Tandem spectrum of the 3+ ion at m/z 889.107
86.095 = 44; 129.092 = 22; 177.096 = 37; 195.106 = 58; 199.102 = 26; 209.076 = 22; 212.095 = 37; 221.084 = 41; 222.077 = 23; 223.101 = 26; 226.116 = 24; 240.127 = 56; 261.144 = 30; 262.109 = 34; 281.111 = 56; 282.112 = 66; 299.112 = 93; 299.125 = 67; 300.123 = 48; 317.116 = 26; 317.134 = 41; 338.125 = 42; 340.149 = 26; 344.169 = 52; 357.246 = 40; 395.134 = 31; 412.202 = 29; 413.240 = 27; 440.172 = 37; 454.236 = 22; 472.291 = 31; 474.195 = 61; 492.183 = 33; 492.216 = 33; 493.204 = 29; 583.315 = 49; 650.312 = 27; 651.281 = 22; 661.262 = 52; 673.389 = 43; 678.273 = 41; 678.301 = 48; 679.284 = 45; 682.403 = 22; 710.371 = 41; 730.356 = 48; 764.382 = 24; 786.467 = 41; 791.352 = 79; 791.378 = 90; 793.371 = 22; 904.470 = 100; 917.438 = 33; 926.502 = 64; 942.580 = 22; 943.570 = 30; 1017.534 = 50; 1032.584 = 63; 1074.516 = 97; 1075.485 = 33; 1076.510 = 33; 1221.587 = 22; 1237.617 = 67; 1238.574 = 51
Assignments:
m/z 86.095: imm. L/I
m/z 357.246: y3+
m/z 474.195: b4-H2O+
m/z 492.216: b4+
m/z 583.315: y5-H2O+
m/z 678.301: b5+
m/z 730.356: y6+
m/z 791.378: b6+
m/z 904.470: b7+
m/z 1017.534: b8+
m/z 1074.516: y9+
Top candidate: (cam)-FGTEWIILPNSLYGTWEDEPIK
Probability: 0.30
Runners-up: (cam)-FGTEWIILPNSLYGTWEDEPLK, probability 0.10
Observed mass: 2664.299 Da

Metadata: The study profiles the whole proteomes of 7 Helicobacter pylori strains by LC-MS/MS. It searches the data against a non-redundant tryptic peptide database built from 52 sequenced H. pylori genomes, so that strains without a sequenced genome can also be analysed. Strains are clustered by proteome profile and compared with genome-based clustering, and phosphorylation sites are identified. Conditions of this sample: organism: Helicobacter pylori. enzyme=trypsin.